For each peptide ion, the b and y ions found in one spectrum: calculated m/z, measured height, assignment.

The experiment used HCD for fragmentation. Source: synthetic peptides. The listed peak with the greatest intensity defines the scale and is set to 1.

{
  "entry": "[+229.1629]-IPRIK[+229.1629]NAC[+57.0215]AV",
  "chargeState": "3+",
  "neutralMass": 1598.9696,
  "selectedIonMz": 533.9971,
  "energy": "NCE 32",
  "x": [118.086, 189.123, 298.708, 343.254, 349.154, 626.419, 629.369, 706.434, 741.953],
  "rel": [0.14, 0.20, 0.12, 0.47, 0.12, 0.08, 1.00, 0.11, 0.18],
  "assignment": ["y(1)", "y(2)", "b(3)++", "b(1)", "y(3)", "b(7)++", "y(9)++", "b(8)++", "b(9)++"]
}

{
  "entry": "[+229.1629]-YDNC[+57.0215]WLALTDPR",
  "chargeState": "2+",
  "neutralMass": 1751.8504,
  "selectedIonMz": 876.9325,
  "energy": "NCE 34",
  "x": [175.119, 272.172, 393.234, 508.260, 622.303, 782.334, 968.413, 1081.497, 1152.535, 1481.693],
  "rel": [0.08, 1.00, 0.02, 0.05, 0.01, 0.02, 0.02, 0.02, 0.02, 0.04],
  "assignment": ["y(1)", "y(2)", "b(1)", "b(2)", "b(3)", "b(4)", "b(5)", "b(6)", "b(7)", "b(10)"]
}

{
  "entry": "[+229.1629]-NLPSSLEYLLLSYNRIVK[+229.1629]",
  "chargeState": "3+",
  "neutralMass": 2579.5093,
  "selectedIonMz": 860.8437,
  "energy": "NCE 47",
  "x": [344.213, 376.276, 457.297, 475.344, 554.837, 588.428, 611.379, 641.382, 728.414, 841.498, 858.572, 970.541, 1021.636, 1108.668, 1133.604, 1221.752, 1334.836, 1447.920],
  "rel": [1.00, 0.28, 0.31, 0.14, 0.03, 0.08, 0.02, 0.04, 0.15, 0.08, 0.01, 0.21, 0.02, 0.04, 0.05, 0.04, 0.03, 0.03],
  "assignment": ["b(1)", "y(1)", "b(2)", "y(2)", "y(7)++", "y(3)", "y(8)++", "b(4)", "b(5)", "b(6)", "y(5)", "b(7)", "y(6)", "y(7)", "b(8)", "y(8)", "y(9)", "y(10)"]
}